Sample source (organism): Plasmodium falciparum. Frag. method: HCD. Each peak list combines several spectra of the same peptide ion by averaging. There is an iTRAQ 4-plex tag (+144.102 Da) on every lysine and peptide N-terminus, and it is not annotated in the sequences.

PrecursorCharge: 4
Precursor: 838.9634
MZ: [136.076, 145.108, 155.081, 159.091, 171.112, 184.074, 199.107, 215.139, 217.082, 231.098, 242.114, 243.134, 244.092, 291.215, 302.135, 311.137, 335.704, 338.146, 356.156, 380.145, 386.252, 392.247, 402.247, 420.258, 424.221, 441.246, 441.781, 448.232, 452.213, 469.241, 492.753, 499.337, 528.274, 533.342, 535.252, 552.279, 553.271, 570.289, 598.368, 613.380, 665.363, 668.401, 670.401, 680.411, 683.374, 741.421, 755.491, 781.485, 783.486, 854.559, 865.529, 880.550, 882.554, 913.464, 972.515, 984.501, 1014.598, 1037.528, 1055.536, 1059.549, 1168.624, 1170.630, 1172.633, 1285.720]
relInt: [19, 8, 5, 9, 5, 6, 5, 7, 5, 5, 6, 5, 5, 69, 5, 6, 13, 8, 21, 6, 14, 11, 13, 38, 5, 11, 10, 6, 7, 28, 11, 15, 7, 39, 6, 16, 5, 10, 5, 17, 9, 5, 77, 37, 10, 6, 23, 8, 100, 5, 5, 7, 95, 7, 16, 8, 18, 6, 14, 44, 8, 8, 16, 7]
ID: LQLNGLVMPGSNITITEAALLSEYFLEK (confidence 0.99)
Modified residues: only the fixed ones | Share of listed intensity explained: 77%
Fragment assignments: 136.08 [immonium Y] | 145.11 [cleaved tag] | 155.08 [int PG] | 171.11 [int GL] | 215.14 [int IT] | 217.08 [int SE] | 231.10 [int TE] | 242.11 [int PGS] | 243.13 [int LE] | 291.22 [y1] | 302.14 [int TEA] | 311.14 [int YF] | 356.16 [int PGSN] | 380.15 [int SEY] | 386.25 [b2] | 402.25 [y2-H2O] | 420.26 [y2] | 424.22 [int YFL] | 469.24 [int PGSNI] | 499.34 [b3] | 533.34 [y3] | 553.27 [int EYFL] | 570.29 [int PGSNIT] | 613.38 [b4] | 670.40 [b5] | 680.41 [y4] | 755.49 [a6] | 783.49 [b6] | 854.56 [a7] | 865.53 [b7-NH3] | 882.55 [b7] | 972.52 [y6] | 1059.55 [y7] | 1170.63 [y20^2] | 1172.63 [y8] | 1285.72 [y9]